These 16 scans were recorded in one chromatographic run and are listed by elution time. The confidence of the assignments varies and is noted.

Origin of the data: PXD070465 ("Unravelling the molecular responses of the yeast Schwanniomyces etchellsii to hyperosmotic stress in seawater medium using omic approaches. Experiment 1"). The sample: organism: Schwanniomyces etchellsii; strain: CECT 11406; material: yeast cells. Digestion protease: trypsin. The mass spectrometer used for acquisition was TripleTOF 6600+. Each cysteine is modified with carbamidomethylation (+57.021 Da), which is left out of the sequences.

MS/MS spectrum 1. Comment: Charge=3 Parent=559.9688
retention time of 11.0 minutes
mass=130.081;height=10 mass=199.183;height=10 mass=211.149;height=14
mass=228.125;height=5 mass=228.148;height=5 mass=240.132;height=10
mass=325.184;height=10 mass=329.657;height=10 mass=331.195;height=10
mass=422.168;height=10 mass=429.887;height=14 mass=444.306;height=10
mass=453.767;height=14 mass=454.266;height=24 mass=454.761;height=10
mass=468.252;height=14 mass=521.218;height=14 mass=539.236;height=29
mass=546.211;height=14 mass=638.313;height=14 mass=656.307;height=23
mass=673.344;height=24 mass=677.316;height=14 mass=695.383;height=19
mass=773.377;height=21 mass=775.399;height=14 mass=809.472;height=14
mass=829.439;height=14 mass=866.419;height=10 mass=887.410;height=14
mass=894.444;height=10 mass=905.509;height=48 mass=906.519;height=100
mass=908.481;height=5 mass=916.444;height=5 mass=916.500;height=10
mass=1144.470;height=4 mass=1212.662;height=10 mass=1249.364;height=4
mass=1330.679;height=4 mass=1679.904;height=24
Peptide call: EKSNGASVPLNIHPSK (0.70) or EKSNGASVPINIHPSK (0.20)
Mass alone cannot separate the I and L versions.
Neutral mass: 1676.885 Da
Annotation for the first candidate: 240.132 -> b2-18 | 325.184 -> int PLN | 331.195 -> y3 | 468.252 -> y4 | 656.307 -> b7-18 | 695.383 -> y6 | 773.377 -> b8 | 905.509 -> y8 | 1330.679 -> b13-17

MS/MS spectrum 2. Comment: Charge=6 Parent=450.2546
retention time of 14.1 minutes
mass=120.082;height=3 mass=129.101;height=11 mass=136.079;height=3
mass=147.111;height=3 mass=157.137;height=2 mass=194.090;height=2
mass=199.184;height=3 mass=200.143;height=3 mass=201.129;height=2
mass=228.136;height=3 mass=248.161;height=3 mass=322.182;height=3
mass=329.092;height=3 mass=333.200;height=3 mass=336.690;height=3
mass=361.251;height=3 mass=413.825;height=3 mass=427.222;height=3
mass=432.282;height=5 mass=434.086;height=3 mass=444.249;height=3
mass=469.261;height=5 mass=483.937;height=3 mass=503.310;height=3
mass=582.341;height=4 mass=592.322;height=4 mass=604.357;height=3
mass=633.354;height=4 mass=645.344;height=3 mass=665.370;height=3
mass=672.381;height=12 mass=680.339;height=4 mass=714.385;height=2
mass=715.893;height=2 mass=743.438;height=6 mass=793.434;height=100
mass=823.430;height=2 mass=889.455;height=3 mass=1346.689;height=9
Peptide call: SKPHVNIGTIGHVDHGKTTLTAAITK (0.60)
Neutral mass: 2695.484 Da
Annotation: 129.101 -> y1-18 | 147.111 -> y1 | 248.161 -> y2 | 361.251 -> y3 | 432.282 -> y4 | 503.310 -> y5 | 604.357 -> y6 | 645.344 -> b6-18 | 889.455 -> b17^2

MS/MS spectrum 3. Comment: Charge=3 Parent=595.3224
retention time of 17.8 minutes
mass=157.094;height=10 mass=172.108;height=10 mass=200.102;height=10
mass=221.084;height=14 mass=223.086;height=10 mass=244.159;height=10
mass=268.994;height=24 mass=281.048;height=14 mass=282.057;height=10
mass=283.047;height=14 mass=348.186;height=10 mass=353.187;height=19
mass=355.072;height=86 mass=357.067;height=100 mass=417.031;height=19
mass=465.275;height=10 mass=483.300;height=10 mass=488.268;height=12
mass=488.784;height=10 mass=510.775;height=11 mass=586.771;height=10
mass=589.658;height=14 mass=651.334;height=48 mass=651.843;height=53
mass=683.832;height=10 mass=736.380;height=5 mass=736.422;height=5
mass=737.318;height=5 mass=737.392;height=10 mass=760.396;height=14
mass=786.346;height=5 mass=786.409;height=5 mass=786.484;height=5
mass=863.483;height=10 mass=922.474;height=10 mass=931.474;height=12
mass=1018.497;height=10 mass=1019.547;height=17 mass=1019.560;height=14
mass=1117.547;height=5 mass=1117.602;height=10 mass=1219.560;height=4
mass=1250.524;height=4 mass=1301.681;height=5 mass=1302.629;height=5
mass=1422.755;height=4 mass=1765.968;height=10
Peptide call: QAVAIPSVSSDESLRPK (0.90)
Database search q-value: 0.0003 | Neutral mass: 1782.945 Da
Annotation: 172.108 -> a2 | 200.102 -> b2 | 353.187 -> b4-17 | 465.275 -> b5-18 | 483.300 -> b5 | 589.658 -> prec-17^3 | 651.334 -> y12^2 | 931.474 -> y8 | 1018.497 -> y9 | 1117.602 -> y10 | 1301.681 -> y12

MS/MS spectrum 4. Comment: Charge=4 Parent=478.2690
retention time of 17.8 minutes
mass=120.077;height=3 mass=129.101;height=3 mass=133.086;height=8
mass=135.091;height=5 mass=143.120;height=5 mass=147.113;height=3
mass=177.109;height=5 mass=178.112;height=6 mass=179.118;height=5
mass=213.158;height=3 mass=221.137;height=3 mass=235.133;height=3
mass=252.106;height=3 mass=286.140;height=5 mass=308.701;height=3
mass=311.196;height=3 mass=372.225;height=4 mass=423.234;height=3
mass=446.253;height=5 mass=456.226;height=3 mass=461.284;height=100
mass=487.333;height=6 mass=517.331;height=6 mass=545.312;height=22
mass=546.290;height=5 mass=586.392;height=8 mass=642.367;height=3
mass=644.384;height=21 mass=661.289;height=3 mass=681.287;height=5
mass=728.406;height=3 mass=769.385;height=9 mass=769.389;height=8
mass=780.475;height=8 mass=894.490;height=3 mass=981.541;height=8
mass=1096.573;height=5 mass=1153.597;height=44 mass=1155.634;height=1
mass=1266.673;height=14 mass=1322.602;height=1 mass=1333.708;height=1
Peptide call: M[Oxidation]KAVVVIGDSNGHVGLGIK (0.99)
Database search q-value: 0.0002 | Neutral mass: 1909.047 Da
Annotation: 129.101 -> y1-18 | 147.113 -> y1 | 286.140 -> int IGD | 487.333 -> y5 | 545.312 -> b5 | 586.392 -> y6 | 644.384 -> b6 | 780.475 -> y8 | 981.541 -> y10 | 1096.573 -> y11 | 1153.597 -> y12 | 1266.673 -> y13

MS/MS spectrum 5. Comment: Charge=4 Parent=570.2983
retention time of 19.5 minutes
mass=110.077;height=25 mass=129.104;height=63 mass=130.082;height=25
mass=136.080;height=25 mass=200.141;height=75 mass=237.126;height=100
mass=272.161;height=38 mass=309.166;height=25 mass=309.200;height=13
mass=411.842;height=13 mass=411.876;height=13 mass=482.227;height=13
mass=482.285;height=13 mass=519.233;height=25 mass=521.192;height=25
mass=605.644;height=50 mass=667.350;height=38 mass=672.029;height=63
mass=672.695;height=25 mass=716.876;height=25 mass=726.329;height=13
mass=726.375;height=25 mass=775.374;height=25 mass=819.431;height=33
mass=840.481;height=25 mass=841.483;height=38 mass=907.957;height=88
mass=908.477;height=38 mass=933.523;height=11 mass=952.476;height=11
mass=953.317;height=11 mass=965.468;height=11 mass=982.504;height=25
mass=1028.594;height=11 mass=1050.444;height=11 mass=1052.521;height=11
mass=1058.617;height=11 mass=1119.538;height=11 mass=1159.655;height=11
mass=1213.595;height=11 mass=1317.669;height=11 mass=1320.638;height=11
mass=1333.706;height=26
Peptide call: TYAKPGDLVTIHYTGTLENGK (0.90)
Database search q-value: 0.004 | Neutral mass: 2277.164 Da
Annotation: 129.104 -> y1-18 | 237.126 -> a2 | 272.161 -> int GTL | 605.644 -> y17^3 | 667.350 -> y12^2 | 672.029 -> y19^3 | 716.876 -> y13^2 | 726.375 -> y20^3 | 819.431 -> y8 | 907.957 -> y17^2 | 965.468 -> y9-17 | 1119.538 -> y10 | 1159.655 -> b11

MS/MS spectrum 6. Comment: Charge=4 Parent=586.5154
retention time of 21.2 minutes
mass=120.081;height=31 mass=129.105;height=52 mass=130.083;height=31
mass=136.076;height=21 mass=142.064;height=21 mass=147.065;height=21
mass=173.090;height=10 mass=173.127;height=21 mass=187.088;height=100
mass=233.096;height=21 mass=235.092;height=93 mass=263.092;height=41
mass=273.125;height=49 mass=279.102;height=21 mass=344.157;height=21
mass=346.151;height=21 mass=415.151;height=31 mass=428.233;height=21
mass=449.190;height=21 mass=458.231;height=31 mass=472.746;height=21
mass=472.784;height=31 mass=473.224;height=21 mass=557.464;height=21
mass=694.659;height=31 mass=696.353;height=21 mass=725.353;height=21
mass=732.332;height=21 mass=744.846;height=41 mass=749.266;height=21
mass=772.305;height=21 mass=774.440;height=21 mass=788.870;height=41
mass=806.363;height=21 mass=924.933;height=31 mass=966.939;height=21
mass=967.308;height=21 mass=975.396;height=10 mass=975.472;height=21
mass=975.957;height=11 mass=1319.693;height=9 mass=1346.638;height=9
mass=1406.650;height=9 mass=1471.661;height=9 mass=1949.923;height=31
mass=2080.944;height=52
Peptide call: MMMTSGQAVKYDGAFDCFRK (0.90)
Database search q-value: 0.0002 | Neutral mass: 2342.032 Da
Annotation: 120.081 -> imm(F) | 136.076 -> imm(Y) | 235.092 -> a2 | 263.092 -> b2 | 344.157 -> int SGQA | 725.353 -> y5 | 744.846 -> y12-17^2 | 749.266 -> b7-18 | 788.870 -> y13^2 | 924.933 -> y16^2 | 966.939 -> y17-17^2 | 975.472 -> y17^2 | 1406.650 -> y11 | 1471.661 -> b14 | 1949.923 -> y17 | 2080.944 -> y18

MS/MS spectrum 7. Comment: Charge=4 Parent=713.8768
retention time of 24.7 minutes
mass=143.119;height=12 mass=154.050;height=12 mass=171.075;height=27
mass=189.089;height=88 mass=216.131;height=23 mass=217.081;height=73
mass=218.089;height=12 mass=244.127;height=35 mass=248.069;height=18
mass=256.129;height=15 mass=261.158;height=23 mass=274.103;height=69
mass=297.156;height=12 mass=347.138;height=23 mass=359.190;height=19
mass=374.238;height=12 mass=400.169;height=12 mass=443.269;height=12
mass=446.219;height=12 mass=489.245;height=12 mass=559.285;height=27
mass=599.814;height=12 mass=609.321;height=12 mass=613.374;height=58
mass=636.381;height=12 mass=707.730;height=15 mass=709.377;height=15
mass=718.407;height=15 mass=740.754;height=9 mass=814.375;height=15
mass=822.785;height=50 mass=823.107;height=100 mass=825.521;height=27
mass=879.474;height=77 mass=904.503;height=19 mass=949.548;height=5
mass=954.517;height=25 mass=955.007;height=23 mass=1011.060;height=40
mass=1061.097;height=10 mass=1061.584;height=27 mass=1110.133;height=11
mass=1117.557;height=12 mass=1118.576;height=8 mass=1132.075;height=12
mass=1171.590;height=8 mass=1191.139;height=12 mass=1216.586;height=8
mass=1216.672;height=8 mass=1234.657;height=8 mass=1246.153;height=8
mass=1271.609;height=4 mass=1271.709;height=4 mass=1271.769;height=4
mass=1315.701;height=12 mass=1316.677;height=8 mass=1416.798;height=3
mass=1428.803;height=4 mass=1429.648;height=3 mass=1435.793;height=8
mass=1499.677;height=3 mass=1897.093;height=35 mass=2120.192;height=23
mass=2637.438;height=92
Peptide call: SEGLSCVVITDKEYPVRPAYTLINK (0.90)
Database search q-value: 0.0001 | Neutral mass: 2851.478 Da
Annotation: 189.089 -> a2 | 217.081 -> b2 | 244.127 -> y2-17 | 248.069 -> int SC | 261.158 -> y2 | 274.103 -> b3 | 347.138 -> int SCV | 374.238 -> y3 | 636.381 -> y11^2 | 709.377 -> prec-18^4 | 814.375 -> b8-18 | 822.785 -> y21^3 | 879.474 -> y23^3 | 954.517 -> y16^2 | 1011.060 -> y17^2 | 1110.133 -> y19^2 | 1271.609 -> b12-18 | 1271.769 -> y11 | 1416.798 -> y12-18 | 2120.192 -> y18

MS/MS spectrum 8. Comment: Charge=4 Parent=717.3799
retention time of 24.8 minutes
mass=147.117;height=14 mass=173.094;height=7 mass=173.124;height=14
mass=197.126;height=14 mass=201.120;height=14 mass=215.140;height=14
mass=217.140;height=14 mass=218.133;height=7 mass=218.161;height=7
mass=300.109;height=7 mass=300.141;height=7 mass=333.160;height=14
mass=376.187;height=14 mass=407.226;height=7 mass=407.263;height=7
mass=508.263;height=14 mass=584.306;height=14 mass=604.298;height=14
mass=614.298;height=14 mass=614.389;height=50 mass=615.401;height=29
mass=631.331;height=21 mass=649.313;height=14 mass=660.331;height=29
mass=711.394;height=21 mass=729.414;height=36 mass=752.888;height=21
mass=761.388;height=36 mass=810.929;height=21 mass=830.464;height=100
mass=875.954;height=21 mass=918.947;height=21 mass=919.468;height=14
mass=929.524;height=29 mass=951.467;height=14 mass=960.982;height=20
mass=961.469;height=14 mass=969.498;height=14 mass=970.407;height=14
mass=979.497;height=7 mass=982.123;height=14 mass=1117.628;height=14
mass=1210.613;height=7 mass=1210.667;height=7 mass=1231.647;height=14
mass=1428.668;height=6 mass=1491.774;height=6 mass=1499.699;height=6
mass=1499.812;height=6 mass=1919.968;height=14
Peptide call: HEHKQKLEAYVASVESTVTDPVLSAK (0.90)
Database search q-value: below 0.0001 | Neutral mass: 2865.490 Da
Annotation: 201.120 -> y2-17 | 407.226 -> y8-17^2 | 614.389 -> y6 | 660.331 -> b5 | 711.394 -> y7-18 | 729.414 -> y7 | 752.888 -> b13-17^2 | 761.388 -> b13^2 | 810.929 -> b14^2 | 830.464 -> y8 | 918.947 -> b16^2 | 929.524 -> y9 | 960.982 -> b17-17^2 | 969.498 -> b17^2 | 1117.628 -> y11 | 1919.968 -> b17-18

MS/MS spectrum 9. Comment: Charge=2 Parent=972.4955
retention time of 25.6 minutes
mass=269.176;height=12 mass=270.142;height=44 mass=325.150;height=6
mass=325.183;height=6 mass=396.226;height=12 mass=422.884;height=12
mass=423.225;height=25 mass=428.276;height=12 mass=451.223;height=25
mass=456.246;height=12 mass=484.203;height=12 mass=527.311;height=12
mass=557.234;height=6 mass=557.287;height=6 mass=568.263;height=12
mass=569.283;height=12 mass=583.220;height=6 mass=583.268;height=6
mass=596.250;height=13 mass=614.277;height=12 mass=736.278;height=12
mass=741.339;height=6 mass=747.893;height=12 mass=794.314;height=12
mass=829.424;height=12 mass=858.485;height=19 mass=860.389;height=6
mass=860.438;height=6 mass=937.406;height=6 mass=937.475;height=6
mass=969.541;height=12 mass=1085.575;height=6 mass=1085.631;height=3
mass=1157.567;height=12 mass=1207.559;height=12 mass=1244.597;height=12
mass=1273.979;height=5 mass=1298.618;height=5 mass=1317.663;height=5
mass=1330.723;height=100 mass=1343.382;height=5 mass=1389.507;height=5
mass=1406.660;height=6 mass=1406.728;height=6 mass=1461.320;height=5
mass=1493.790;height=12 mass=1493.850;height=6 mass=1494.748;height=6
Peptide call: SSIYYPDFIALNQKER (0.90)
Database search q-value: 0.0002 | Neutral mass: 1942.976 Da
Annotation: 423.225 -> a4 | 451.223 -> b4 | 858.485 -> y7 | 1157.567 -> b10 | 1330.723 -> y11 | 1493.790 -> y12 | 1494.748 -> b13-18

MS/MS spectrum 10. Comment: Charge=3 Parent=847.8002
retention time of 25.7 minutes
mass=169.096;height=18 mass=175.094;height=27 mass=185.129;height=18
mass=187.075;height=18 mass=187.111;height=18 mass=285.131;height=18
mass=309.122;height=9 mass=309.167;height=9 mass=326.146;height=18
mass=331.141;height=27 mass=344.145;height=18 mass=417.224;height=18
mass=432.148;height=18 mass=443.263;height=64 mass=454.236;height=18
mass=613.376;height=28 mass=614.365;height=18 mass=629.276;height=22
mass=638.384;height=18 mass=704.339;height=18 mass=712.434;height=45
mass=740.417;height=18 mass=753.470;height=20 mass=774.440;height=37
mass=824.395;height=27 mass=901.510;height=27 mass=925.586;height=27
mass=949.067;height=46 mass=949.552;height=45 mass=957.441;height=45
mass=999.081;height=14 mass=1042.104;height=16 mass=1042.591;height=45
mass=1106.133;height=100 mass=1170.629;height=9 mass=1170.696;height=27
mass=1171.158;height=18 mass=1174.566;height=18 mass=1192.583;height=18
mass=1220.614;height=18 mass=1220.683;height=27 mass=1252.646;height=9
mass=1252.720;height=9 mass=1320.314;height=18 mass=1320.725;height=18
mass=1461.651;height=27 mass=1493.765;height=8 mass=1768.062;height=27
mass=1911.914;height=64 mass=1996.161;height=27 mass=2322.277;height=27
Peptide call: AMQQSVEYVRPAGTVVLVGLPAGAK (0.90)
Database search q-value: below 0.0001 | Neutral mass: 2540.379 Da
Annotation: 331.141 -> b3 | 443.263 -> y5 | 613.376 -> y7 | 712.434 -> y8 | 753.470 -> y16^2 | 949.067 -> y19^2 | 1042.104 -> y21^2 | 1106.133 -> y22^2 | 1174.566 -> b10-18 | 1192.583 -> b10 | 1768.062 -> y18 | 1996.161 -> y20 | 2322.277 -> y23-17

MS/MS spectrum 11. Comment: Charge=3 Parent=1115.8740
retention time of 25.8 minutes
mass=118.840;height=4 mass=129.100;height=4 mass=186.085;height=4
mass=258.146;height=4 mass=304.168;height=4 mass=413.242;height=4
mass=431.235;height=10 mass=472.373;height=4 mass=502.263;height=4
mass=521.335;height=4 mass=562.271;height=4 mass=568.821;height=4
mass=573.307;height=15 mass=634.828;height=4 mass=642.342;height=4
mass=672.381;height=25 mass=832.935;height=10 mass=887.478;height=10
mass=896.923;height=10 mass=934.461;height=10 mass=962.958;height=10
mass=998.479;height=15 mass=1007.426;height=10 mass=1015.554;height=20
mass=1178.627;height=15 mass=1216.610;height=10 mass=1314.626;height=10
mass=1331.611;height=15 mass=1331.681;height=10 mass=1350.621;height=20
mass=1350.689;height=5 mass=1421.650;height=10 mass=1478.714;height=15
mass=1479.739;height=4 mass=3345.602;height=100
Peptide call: LWNARPTTEFDFGKFNAGDYQQSVAAQQR (0.90)
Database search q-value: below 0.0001 | Neutral mass: 3344.600 Da
Annotation: 186.085 -> int NA | 258.146 -> int SVA | 431.235 -> y3 | 502.263 -> y4 | 573.307 -> y5 | 672.381 -> y6 | 887.478 -> y8 | 896.923 -> y16-18^2 | 934.461 -> y17^2 | 962.958 -> b16^2 | 998.479 -> b17^2 | 1216.610 -> b10 | 1314.626 -> b11-17 | 1350.621 -> y12 | 1421.650 -> y13 | 1478.714 -> b12 | 3345.602 -> prec

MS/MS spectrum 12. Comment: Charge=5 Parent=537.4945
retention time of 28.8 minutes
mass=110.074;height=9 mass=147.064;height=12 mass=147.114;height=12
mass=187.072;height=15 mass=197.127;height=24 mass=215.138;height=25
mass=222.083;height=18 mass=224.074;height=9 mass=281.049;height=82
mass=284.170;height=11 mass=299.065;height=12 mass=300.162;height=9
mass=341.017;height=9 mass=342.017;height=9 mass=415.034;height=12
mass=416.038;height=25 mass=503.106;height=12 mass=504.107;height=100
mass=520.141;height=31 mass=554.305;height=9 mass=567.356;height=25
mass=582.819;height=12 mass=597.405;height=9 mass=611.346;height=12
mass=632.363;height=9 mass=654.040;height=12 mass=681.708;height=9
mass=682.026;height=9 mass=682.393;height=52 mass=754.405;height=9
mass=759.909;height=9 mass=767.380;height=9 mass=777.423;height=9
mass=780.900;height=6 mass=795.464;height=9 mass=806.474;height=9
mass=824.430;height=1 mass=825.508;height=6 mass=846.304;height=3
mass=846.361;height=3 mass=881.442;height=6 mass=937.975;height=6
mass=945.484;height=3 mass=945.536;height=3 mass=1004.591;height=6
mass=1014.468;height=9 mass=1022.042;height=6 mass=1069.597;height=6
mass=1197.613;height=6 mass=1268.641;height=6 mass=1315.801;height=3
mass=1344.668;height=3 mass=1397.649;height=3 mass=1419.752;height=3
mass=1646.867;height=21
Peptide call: EILDAVAAHVRPGITTDELDAIVHK (0.90)
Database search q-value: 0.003 | Neutral mass: 2682.436 Da
Annotation: 110.074 -> imm(H) | 147.114 -> y1 | 215.138 -> a2 | 284.170 -> y2 | 567.356 -> y5 | 681.708 -> y19^3 | 682.393 -> y6 | 795.464 -> y7 | 824.430 -> y15-17^2 | 1022.042 -> y19^2 | 1646.867 -> y15-18

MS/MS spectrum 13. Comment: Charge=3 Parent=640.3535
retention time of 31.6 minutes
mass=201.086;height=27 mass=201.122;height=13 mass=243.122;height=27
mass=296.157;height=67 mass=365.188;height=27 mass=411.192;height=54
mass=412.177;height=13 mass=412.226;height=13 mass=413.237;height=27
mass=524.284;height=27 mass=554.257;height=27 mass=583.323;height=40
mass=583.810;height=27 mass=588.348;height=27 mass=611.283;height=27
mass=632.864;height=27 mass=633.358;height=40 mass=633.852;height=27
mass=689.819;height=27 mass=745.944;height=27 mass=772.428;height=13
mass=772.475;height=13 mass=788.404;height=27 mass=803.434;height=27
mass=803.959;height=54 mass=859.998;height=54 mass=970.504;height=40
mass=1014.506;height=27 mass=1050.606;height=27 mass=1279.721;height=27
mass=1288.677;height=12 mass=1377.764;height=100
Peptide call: EALDLIVDAIDKAGYKGK (0.90)
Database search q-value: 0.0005 | Neutral mass: 1918.039 Da
Annotation: 201.086 -> b2 | 296.157 -> b3-18 | 411.192 -> b4-18 | 524.284 -> b5-18 | 583.323 -> y11^2 | 632.864 -> y12^2 | 745.944 -> y14^2 | 803.434 -> y15^2 | 859.998 -> y16^2 | 1050.606 -> y10 | 1377.764 -> y13

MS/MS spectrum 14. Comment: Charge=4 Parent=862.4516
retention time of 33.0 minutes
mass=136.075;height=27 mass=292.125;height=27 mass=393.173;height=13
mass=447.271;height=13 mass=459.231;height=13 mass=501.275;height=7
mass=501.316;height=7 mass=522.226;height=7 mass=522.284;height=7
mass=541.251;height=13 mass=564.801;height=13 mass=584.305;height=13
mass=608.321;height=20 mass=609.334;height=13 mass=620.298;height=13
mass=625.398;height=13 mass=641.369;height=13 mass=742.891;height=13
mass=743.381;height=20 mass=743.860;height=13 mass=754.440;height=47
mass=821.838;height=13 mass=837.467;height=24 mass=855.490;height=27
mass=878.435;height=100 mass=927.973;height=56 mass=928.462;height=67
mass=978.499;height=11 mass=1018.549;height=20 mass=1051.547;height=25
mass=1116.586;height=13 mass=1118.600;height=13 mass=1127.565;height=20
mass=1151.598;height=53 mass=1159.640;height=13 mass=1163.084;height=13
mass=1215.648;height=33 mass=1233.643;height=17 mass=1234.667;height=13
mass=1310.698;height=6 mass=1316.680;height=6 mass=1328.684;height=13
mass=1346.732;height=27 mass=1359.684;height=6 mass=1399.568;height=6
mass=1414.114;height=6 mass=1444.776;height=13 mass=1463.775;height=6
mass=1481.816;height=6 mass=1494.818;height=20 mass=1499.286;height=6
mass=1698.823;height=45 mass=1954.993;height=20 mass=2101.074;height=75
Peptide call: LRELLETYQSIFVVGVDNVSSQQMHEIRR (0.90)
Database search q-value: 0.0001 | Neutral mass: 3445.777 Da
Annotation: 136.075 -> imm(Y) | 393.173 -> int TYQ | 501.275 -> b8-17^2 | 564.801 -> b9-18^2 | 608.321 -> b10-18^2 | 625.398 -> b5 | 754.440 -> b6 | 837.467 -> b7-18 | 855.490 -> b7 | 878.435 -> y15^2 | 927.973 -> y16^2 | 1018.549 -> b8 | 1215.648 -> b10-18 | 1233.643 -> b10 | 1346.732 -> b11 | 1698.823 -> y14 | 2101.074 -> y18

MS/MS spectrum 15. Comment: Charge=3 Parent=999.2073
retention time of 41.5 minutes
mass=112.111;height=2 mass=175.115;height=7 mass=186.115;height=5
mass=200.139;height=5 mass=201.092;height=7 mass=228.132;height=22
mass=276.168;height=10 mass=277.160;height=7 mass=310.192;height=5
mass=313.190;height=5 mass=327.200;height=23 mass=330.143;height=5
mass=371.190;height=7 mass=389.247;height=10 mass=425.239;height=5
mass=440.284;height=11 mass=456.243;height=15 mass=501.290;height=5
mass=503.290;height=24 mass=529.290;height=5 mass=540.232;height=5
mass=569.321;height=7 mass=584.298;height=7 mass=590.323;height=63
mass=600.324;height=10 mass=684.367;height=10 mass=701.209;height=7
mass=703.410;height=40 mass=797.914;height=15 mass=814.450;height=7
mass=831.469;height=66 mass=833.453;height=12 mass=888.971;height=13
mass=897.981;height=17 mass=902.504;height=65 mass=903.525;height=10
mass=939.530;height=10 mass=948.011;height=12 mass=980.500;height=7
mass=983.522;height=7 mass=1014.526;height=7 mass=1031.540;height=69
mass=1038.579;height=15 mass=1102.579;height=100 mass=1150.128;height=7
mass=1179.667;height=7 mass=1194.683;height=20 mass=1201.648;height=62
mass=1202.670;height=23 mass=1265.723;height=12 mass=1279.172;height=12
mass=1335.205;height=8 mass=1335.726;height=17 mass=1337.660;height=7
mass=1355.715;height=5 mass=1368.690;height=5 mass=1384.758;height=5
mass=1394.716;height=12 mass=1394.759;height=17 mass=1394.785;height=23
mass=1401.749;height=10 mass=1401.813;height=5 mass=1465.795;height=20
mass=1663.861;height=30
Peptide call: INVLEQELVRAEAESLVAEAQLSNITR (0.99)
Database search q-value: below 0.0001 | Neutral mass: 2994.600 Da
Annotation: 200.139 -> a2 | 228.132 -> b2 | 276.168 -> y2 | 327.200 -> b3 | 371.190 -> int LEQ | 389.247 -> y3 | 440.284 -> b4 | 456.243 -> int NVLE | 503.290 -> y4 | 569.321 -> b5 | 590.323 -> y5 | 703.410 -> y6 | 797.914 -> b14^2 | 814.450 -> y7-17 | 831.469 -> y7 | 888.971 -> b16-18^2 | 897.981 -> b16^2 | 902.504 -> y8 | 939.530 -> b8 | 1014.526 -> y9-17 | 1031.540 -> y9 | 1038.579 -> b9 | 1102.579 -> y10 | 1150.128 -> y21^2 | 1194.683 -> b10 | 1201.648 -> y11 | 1265.723 -> b11 | 1335.205 -> y24^2 | 1384.758 -> y25^2 | 1394.759 -> b12 | 1401.749 -> y13 | 1465.795 -> b13 | 1663.861 -> b15-18

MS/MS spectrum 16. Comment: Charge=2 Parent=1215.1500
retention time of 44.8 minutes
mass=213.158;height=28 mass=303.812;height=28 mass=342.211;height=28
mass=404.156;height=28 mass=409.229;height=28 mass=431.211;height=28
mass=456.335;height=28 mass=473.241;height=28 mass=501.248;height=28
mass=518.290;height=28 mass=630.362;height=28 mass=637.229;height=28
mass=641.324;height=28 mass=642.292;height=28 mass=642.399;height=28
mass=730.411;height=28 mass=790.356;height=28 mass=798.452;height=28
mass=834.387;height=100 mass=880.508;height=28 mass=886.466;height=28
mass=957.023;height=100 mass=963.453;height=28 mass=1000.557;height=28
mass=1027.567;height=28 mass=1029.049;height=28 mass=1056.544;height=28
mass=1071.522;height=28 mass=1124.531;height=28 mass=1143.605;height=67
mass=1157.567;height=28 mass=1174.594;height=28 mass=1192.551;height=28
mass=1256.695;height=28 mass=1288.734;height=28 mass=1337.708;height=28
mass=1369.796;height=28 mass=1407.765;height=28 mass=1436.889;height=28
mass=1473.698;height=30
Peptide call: VLCGSPGYINLLDALNSWPLVK (0.90)
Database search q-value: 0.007 | Neutral mass: 2428.285 Da
Annotation: 213.158 -> b2 | 501.248 -> int LNSW | 642.399 -> y5 | 798.452 -> y14^2 | 834.387 -> b8 | 957.023 -> y17^2 | 1000.557 -> y18^2 | 1029.049 -> y19^2 | 1157.567 -> b11-17 | 1174.594 -> b11